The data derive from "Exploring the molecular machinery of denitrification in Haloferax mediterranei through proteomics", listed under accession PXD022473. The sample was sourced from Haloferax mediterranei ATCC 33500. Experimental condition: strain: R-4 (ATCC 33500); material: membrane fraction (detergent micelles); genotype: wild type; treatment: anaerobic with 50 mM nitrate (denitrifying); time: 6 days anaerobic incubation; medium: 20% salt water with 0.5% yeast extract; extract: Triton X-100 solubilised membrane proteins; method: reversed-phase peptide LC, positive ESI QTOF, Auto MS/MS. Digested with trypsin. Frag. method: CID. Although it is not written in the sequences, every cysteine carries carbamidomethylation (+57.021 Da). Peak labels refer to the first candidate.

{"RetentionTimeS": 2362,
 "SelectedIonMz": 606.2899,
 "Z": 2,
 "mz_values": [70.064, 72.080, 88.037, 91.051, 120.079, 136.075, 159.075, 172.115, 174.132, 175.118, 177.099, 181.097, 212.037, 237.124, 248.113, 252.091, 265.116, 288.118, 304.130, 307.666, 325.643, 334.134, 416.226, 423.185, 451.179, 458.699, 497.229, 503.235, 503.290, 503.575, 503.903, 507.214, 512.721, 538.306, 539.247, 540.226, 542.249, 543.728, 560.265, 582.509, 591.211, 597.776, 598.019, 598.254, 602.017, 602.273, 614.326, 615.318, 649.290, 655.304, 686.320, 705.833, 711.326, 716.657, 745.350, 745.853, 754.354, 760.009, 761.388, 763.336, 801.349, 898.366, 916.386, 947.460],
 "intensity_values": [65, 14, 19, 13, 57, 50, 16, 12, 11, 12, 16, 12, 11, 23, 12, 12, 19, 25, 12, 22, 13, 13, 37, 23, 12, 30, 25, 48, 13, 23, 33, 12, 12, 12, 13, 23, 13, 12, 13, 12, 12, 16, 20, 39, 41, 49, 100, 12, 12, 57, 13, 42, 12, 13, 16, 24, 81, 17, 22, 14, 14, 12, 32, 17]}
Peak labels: 175.118 = y1 | 416.226 = y4 | 614.326 = y6 | 307.666 = y6 2+ | 761.388 = y7 | 947.460 = y9 | 265.116 = b2 | 451.179 = b4 | 598.254 = b5 | 304.130 = b3-H2O | 237.124 = a2 | 423.185 = a4 | 597.776 = parent-NH3 2+ | 288.118 = internal TGE | 70.064 = immonium P | 120.079 = immonium F | 136.075 = immonium Y
Peptide: YTGEFPTPSGR [0.99]
PTMs: none
Formula: C54H78N14O18
Monoisotopic mass: 1210.5619 Da
Error: +2.8 ppm
Bonds covered: 5 of 10
Species: Haloferax mediterranei
Precursor neutral mass: 1210.565 Da
Order not shown by the fragments: Y1-T2, G3-E4, P6-T7, P8-G10